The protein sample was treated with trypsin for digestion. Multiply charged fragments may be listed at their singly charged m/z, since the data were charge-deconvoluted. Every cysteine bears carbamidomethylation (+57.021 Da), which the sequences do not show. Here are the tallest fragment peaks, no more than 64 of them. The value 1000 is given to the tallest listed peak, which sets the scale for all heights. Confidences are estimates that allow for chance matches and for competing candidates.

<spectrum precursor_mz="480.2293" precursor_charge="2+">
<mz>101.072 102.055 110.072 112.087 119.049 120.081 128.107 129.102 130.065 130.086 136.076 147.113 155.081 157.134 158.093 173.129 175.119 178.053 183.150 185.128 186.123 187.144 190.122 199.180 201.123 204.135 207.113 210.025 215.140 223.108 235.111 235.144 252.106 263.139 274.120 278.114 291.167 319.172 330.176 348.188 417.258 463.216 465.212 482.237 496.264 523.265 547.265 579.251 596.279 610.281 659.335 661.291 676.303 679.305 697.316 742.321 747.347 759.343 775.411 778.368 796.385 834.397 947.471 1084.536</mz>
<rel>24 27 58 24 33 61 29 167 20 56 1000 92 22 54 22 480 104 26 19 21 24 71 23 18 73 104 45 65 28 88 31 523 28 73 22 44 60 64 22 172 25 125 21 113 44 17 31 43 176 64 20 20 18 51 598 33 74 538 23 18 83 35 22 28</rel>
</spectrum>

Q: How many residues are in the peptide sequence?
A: It contains 9 residues.

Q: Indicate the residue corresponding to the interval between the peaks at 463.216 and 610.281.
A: Between the peaks lies a gap of 147.065, matching phenylalanine (F), for which the residue mass is 147.068.

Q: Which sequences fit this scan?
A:
  YVSFDGSGK (99%)

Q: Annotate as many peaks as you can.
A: {"imm. F": 120.08, "y1-H2O+": 129.10, "y1-NH3+": 130.09, "imm. Y": 136.08, "y1+": 147.11, "y2-H2O+": 186.12, "y2+": 204.14, "y5-H2O++": 223.11, "a2+": 235.14, "b2+": 263.14, "y3+": 291.17, "y4-H2O+": 330.18, "y4+": 348.19, "y5+": 463.22, "y6+": 610.28, "y7-H2O+": 679.31, "y7+": 697.32, "y8-H2O+": 778.37, "y8+": 796.39}